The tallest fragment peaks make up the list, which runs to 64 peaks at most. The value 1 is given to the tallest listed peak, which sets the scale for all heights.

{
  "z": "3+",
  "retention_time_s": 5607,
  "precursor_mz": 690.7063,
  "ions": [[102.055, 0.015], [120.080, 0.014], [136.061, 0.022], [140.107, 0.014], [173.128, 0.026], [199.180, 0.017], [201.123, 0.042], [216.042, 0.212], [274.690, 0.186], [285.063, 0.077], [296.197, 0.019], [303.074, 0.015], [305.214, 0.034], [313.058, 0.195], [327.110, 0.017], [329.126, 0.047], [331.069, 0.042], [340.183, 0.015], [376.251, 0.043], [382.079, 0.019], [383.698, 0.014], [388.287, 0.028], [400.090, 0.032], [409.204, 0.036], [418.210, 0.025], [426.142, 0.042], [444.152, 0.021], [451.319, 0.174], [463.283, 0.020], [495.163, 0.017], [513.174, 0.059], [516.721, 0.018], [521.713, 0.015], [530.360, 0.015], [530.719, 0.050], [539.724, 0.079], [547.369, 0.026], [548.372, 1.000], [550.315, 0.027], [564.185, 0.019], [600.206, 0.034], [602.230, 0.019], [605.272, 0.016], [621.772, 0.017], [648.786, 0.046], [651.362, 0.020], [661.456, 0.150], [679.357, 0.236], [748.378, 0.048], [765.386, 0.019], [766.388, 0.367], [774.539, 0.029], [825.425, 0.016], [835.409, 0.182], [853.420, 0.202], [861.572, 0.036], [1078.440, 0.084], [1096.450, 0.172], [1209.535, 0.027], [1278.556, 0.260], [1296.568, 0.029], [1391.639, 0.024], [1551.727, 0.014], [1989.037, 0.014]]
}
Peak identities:
451.32: y1
548.37: y2
274.69: y2(2+)
661.46: y3
774.54: y4
861.57: y5
376.25: b1
463.28: b2
550.32: b3
679.36: b4
766.39: b5
853.42: b6
1096.45: b7
1209.54: b8
1296.57: b9
530.36: y2-H2O
748.38: b5-H2O
835.41: b6-H2O
1078.44: b7-H2O
1278.56: b9-H2O
1391.64: b10-H2O
651.36: a4
825.43: a6
173.13: int LS-CO
201.12: int LS
303.07: int SY(ph)-CO
313.06: int SY(ph)-H2O
331.07: int SY(ph)
426.14: int SY(ph)L-H2O
444.15: int SY(ph)L
102.06: immonium E
216.04: immonium Y(ph)
305.21: tag ion
Leading candidate: (tmtpro)-ASSESSY(ph)LSILPK(tmtpro)
Assignment confidence: near certain, 99%
Calculated monoisotopic mass: 2069.0943 Da
Precursor mass error: +1.3 ppm
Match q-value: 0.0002
Organism: Homo sapiens
Residues whose order the peaks leave open: none

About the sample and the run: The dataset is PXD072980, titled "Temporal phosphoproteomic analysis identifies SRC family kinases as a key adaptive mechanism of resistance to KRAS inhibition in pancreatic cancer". Sample source (organism): Homo sapiens. Protease used: trypsin. Precursors were fragmented using HCD; instrument: Orbitrap Exploris 480.